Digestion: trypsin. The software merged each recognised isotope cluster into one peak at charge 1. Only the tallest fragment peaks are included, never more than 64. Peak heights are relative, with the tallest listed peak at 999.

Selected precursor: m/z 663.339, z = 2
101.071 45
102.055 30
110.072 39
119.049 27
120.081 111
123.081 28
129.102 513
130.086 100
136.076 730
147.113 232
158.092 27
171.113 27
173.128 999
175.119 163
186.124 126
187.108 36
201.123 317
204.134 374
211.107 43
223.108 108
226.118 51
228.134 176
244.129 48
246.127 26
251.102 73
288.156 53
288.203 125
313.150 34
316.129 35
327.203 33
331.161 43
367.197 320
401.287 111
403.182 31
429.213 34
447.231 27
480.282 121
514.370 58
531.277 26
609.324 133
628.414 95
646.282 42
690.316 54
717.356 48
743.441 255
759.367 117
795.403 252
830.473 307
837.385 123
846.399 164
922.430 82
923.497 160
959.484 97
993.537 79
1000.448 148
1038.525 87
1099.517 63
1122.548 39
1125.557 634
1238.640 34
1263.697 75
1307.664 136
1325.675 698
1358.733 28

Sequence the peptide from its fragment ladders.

Precursor m/z = 663.339, charge = 2+, neutral mass = 1324.663 Da.

y ions read from the C-terminal end; the starting point is water plus a proton (19.018):
y1 147.113: +128.095 = K
y2 204.134: +57.021 = G
y3 367.197: +163.063 = Y
y4 480.282: +113.085 = L/I
y5 609.324: +129.042 = E
y6 795.403: +186.079 = W
y7 923.497: +128.094 = K
y8 1038.525: +115.028 = D
y9 1125.557: +87.032 = S
y10 1238.640: +113.083 = L/I
Spacing between the final y ion and MH+: 87.03 = S

The b ladder begins at 1.007 (a proton) and is read from the N-terminus:
b2 201.123: +200.116 = a gap, perhaps L/I + S, or T + V
b3 288.156: +87.033 = S
b4 403.182: +115.026 = D
b5 531.277: +128.095 = K
b6 717.356: +186.079 = W
b7 846.399: +129.043 = E
b8 959.484: +113.085 = L/I
b9 1122.548: +163.064 = Y
(MH+ - H2O) less the final b ion: 185.11 = a gap, perhaps G + K

The matched peptide is SLSDKWEIYGK, calculated mass 1324.666 Da. Note that the steps do not separate L from I.

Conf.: confident, 99%
Peak labels:
173.128  a2
136.076  immonium Y
1325.675  prec
1125.557  y9
129.102  y1-H2O
204.134  y2
367.197  y3
201.123  b2
795.403  y6
147.113  y1
846.399  b7
923.497  y7
609.324  y5
186.124  y2-H2O
480.282  y4
130.086  y1-NH3
959.484  b8
1038.525  y8
288.156  b3
717.356  b6
244.129  DK internal
331.161  SDK internal
1122.548  b9
187.108  y2-NH3
316.129  WE internal
313.150  SDK-H2O internal
1238.640  y10
429.213  WEI internal
403.182  b4
102.055  immonium E
531.277  b5